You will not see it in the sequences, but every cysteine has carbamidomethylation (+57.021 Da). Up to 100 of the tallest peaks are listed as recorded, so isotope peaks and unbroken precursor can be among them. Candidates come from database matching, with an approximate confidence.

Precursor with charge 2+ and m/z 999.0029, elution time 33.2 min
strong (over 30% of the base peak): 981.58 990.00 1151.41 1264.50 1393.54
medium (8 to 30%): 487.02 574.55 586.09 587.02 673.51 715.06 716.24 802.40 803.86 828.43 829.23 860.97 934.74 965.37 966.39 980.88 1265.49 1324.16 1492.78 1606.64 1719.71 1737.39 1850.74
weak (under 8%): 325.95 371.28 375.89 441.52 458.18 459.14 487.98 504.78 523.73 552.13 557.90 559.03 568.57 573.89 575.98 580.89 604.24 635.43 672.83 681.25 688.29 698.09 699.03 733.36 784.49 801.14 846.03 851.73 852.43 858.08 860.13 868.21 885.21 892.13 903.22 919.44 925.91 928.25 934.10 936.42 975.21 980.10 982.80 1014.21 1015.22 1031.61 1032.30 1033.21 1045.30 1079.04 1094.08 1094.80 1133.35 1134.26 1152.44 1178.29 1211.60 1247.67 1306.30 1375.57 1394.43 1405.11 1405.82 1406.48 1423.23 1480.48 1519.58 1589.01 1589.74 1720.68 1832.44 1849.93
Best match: EFNNVELGEYEVGKEIK, probability 99%
Monoisotopic mass: 1995.9789 Da | Cleavages seen: 14 of 16 | Neutral mass: 1995.991 Da | Order not fixed by the main ion series: V12-G13, K14-E15
Interpreted peaks: 673.51 (y6); 802.40 (y7); 965.37 (y8); 1151.41 (y10); 1264.50 (y11); 1393.54 (y12); 1492.78 (y13); 1606.64 (y14); 803.86 (y14++); 860.97 (y15++); 934.74 (y16++); 604.24 (b5); 903.22 (b8); 1032.30 (b9); 1324.16 (b11); 1480.48 (b13); 1737.39 (b15); 1850.74 (b16); 1133.35 (y10-H2O); 1375.57 (y12-H2O); 1589.74 (y14-NH3); 1849.93 (y16-H2O); 487.02 (b4-H2O); 586.09 (b5-H2O); 715.06 (b6-H2O); 828.43 (b7-H2O); 885.21 (b8-H2O); 1014.21 (b9-H2O); 1015.22 (b9-NH3); 1178.29 (b10-NH3); 1306.30 (b11-H2O); 1406.48 (b12-NH3); 1719.71 (b15-H2O); 990.00 (precursor-H2O++); 966.39 (y8 M+1); 1033.21 (b9 M+1); 1134.26 (y10-H2O M+1); 1152.44 (y10 M+1); 1265.49 (y11 M+1); 1394.43 (y12 M+1)

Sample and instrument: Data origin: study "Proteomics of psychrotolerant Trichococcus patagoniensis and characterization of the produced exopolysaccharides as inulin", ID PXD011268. The sample derives from Trichococcus patagoniensis. Experimental condition: strain: DSM 18806T; material: cells; treatment: growth at 30 °C; extract: French press lysate, in-gel tryptic digest; fraction: gel slice c. Protease for the digest: trypsin. Acquisition details: instrument LTQ Orbitrap, fragmentation CID. Fragment masses are of low resolution, good to about 0.5 m/z.